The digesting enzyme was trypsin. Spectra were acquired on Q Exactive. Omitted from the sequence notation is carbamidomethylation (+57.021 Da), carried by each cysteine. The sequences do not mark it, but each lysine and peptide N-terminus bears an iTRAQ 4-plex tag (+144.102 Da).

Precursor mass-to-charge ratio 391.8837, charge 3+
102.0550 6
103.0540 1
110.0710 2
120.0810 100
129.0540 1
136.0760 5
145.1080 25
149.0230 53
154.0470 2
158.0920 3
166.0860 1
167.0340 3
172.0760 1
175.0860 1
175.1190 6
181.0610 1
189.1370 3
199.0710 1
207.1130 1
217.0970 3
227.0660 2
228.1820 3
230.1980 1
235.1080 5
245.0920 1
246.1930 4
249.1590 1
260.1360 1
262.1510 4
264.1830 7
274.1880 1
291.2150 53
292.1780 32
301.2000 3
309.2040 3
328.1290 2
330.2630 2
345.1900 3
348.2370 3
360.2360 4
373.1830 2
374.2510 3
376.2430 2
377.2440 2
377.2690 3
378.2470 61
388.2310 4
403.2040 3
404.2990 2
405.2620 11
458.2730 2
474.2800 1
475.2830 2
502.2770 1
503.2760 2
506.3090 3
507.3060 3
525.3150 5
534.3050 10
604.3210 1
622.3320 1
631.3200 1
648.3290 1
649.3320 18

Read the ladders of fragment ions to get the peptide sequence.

With a charge of 3+, the precursor at m/z 391.8837 amounts to 1172.629 Da as a neutral molecule.

Series: y; read from: C-terminus; start: water plus a proton (19.018):
y1 291.2150: +272.1972 = K(+144.10)
y2 378.2470: +87.0320 = S
y3 525.3150: +147.0680 = F
The whole peptide (MH+) lies 648.32 above the last y ion, matching unidentified residues

The b ions, taken from the N-terminus, build up from a proton (1.007):
b1 292.1780: +291.1707 = F with the terminal +144.10
b2 405.2620: +113.0840 = L/I
b3 534.3050: +129.0430 = E
b4 649.3320: +115.0270 = D
Going from the last b ion to the whole peptide (MH+ minus water): 506.29 = unidentified residues

The matching sequence is FIEDFSK, which has a calculated mass of 1172.632 Da. The masses do not tell L from I, so that choice is not read from the ladders.

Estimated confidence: confident
Peaks accounted for:
| m/z | ion |
|---|---|
| 102.0550 | imm(E) |
| 120.0810 | imm(F) |
| 145.1080 | intact tag |
| 207.1130 | internal FS-CO |
| 217.0970 | internal FS-H2O |
| 235.1080 | internal FS |
| 264.1830 | a1 |
| 274.1880 | y1-NH3 |
| 291.2150 | y1 |
| 292.1780 | b1 |
| 360.2360 | y2-H2O |
| 377.2690 | a2 |
| 378.2470 | y2 |
| 405.2620 | b2 |
| 506.3090 | a3 |
| 507.3060 | y3-H2O |
| 525.3150 | y3 |
| 534.3050 | b3 |
| 622.3320 | y4-H2O |
| 631.3200 | b4-H2O |
| 649.3320 | b4 |